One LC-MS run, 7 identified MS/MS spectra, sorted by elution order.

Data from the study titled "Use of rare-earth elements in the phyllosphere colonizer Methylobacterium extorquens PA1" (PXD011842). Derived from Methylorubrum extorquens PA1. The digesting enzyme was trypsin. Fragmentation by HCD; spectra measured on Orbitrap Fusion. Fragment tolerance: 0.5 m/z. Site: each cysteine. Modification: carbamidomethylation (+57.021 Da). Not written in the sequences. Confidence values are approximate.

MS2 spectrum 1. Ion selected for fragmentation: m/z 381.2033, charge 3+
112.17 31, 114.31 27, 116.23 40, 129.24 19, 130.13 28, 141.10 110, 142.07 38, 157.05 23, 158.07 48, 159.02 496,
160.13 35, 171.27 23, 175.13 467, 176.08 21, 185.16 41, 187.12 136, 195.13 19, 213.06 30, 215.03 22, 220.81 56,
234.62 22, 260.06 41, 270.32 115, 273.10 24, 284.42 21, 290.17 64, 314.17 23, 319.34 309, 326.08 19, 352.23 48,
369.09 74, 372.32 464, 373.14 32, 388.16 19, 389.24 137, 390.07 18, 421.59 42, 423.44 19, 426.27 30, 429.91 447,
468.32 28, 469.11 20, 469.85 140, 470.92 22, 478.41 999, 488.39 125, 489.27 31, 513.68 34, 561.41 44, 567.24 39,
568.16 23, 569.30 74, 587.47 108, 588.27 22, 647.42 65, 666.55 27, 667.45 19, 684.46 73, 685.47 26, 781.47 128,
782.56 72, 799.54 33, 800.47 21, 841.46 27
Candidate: DAPDRVVVDR, 99%
Interpreted peaks: 175.13 is y1 | 290.17 is y2 | 389.24 is y3 | 488.39 is y4 | 587.47 is y5 | 372.32 is y6++ | 429.91 is y7++ | 478.41 is y8++ | 187.12 is b2 | 159.02 is a2 | 319.34 is y8+++ or b6-NH3++ | 390.07 is y3 isotope | 489.27 is y4 isotope | 588.27 is y5 isotope

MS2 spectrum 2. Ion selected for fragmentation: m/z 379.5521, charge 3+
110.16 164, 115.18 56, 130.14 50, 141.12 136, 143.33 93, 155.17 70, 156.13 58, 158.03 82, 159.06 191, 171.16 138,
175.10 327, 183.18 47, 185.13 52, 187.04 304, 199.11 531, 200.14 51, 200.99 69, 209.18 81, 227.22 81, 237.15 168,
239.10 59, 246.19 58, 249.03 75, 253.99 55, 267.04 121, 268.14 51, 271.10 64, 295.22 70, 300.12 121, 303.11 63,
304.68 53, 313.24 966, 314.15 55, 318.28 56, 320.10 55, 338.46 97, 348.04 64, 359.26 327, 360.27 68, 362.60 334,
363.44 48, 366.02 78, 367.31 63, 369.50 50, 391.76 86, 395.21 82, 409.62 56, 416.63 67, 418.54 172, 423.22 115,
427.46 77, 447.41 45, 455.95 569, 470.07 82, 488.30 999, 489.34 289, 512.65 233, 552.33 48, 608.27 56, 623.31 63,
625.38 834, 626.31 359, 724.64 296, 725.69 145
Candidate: LLGEVHEAIR, 99%
Interpreted peaks: 175.10 is y1 | 359.26 is y3 | 488.30 is y4 | 625.38 is y5 | 313.24 is y5++ | 362.60 is y6++ | 455.95 is y8++ | 512.65 is y9++ | 227.22 is b2 | 395.21 is b4-H2O | 199.11 is a2 | 209.18 is b2-H2O or y5+++ | 110.16 is imm. H | 360.27 is y3 isotope | 489.34 is y4 isotope | 626.31 is y5 isotope

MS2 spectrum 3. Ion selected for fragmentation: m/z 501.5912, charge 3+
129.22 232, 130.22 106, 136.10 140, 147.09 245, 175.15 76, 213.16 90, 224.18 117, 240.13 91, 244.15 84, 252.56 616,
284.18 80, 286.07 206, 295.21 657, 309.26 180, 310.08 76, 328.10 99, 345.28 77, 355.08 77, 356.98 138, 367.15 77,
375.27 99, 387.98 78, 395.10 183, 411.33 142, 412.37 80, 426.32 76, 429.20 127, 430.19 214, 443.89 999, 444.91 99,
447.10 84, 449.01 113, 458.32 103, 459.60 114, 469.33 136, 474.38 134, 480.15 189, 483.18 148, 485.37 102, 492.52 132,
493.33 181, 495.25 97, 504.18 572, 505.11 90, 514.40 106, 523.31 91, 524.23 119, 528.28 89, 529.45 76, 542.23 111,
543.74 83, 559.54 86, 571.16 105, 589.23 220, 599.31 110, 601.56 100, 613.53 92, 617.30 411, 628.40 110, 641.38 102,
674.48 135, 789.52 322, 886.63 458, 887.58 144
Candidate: HGHDGLPDDTIVVK, 99%
Interpreted peaks: 147.09 is y1 | 345.28 is y3 | 458.32 is y4 | 559.54 is y5 | 674.48 is y6 | 789.52 is y7 | 886.63 is y8 | 443.89 is y8++ | 224.18 is b4++ | 504.18 is b5 | 252.56 is b5++ | 617.30 is b6 | 309.26 is b6++ | 523.31 is b10++ | 429.20 is b4-H2O | 599.31 is b6-H2O | 514.40 is b10-H2O++ | 505.11 is b5 isotope | 887.58 is y8 isotope

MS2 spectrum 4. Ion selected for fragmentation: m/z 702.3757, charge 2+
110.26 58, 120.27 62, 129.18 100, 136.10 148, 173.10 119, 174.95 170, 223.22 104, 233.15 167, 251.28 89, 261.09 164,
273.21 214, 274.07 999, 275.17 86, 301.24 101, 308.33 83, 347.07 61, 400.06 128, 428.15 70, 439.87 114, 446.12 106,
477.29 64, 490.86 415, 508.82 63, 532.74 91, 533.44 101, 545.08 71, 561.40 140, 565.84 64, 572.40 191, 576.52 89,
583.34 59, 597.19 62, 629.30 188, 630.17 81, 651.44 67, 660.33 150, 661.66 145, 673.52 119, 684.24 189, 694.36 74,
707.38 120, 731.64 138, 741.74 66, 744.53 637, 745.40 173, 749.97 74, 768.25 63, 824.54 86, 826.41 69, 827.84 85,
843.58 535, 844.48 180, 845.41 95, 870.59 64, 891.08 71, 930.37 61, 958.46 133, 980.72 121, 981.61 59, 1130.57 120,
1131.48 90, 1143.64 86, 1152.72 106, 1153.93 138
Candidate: LFYHVANIGDVR, 99%
Interpreted peaks: 174.95 is y1 | 274.07 is y2 | 446.12 is y4 | 673.52 is y6 | 744.53 is y7 | 843.58 is y8 | 980.72 is y9 | 490.86 is y9++ | 1143.64 is y10 | 572.40 is y10++ | 261.09 is b2 | 561.40 is b4 | 660.33 is b5 | 731.64 is b6 | 958.46 is b8 | 1130.57 is b10 | 565.84 is b10++ | 428.15 is y4-H2O | 826.41 is y8-NH3 | 233.15 is a2 | 533.44 is a4 | 110.26 is imm. H | 120.27 is imm. F | 136.10 is imm. Y | 745.40 is y7 isotope | 844.48 is y8 isotope | 981.61 is y9 isotope | 1131.48 is b10 isotope

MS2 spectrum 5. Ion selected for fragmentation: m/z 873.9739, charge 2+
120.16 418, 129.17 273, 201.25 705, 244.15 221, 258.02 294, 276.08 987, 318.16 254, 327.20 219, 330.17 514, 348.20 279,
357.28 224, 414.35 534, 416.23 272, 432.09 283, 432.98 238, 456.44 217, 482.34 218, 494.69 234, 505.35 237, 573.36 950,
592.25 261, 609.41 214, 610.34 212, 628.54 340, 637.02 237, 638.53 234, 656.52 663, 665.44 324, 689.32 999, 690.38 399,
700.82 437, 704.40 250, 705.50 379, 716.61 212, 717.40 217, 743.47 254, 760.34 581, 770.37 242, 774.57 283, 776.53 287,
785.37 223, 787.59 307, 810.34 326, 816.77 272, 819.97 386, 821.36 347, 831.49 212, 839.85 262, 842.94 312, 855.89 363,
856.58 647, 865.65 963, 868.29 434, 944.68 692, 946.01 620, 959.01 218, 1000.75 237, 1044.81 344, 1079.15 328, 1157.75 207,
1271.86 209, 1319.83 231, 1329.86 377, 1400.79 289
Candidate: EAFAGDIVALAGLKDTR, 99%
Interpreted peaks: 276.08 is y2 | 689.32 is y6 | 760.34 is y7 | 944.68 is y9 | 1271.86 is y12 | 700.82 is y14++ | 348.20 is b3 | 704.40 is b7 | 258.02 is y2-H2O | 330.17 is b3-H2O | 785.37 is b8-H2O | 120.16 is imm. F | 690.38 is y6 isotope

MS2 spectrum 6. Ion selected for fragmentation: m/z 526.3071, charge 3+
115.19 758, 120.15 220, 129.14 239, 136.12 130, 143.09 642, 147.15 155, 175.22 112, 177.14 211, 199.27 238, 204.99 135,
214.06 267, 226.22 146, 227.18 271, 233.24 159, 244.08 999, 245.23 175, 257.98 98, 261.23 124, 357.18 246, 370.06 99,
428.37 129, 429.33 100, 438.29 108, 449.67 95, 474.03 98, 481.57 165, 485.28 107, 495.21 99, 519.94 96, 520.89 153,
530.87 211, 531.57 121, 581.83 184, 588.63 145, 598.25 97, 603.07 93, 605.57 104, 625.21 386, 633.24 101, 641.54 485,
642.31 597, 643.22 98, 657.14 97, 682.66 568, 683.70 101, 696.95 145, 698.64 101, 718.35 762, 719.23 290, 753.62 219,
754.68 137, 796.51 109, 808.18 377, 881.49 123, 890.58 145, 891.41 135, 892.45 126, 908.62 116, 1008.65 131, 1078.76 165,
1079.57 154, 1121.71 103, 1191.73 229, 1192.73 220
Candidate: AAADSTVAHLLGIIPK, 99%
Interpreted peaks: 147.15 is y1 | 244.08 is y2 | 357.18 is y3 | 890.58 is y8 | 481.57 is y9++ | 530.87 is y10++ | 581.83 is y11++ | 625.21 is y12++ | 682.66 is y13++ | 718.35 is y14++ | 753.62 is y15++ | 143.09 is b2 | 214.06 is b3 | 598.25 is b7-H2O

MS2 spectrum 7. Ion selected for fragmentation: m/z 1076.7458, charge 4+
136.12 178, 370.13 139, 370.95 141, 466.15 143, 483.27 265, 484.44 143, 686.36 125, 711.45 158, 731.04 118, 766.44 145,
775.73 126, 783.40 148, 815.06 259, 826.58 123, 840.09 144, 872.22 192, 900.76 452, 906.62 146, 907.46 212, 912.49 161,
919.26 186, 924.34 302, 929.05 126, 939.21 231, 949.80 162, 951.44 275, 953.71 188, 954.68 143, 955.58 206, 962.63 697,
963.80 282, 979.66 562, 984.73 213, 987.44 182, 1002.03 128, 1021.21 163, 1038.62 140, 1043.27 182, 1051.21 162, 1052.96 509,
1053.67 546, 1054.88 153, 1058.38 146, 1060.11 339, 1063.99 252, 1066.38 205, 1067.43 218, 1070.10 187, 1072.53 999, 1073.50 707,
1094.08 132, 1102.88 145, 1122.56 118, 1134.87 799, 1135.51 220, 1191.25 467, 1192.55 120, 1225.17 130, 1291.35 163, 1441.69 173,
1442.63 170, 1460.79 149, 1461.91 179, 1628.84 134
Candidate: IGGGTNWGWYAYDPGTNLIYFGTGNPAPWNETM[Oxidation]RPGDNK, 90%
Interpreted peaks: 1460.79 is y12 | 731.04 is y12++ | 766.44 is y13++ | 1628.84 is y14 | 815.06 is y14++ | 872.22 is y15++ | 900.76 is y16++ | 979.66 is y18++ | 1052.96 is y19++ | 1134.87 is y20++ | 1191.25 is y21++ | 1441.69 is b13 | 962.63 is b18++ | 483.27 is b6-NH3 | 912.49 is b9-NH3 | 1135.51 is a11 | 686.36 is y6 or b7 | 1072.53 is precursor-H2O++++ | 136.12 is imm. Y | 1442.63 is b13 isotope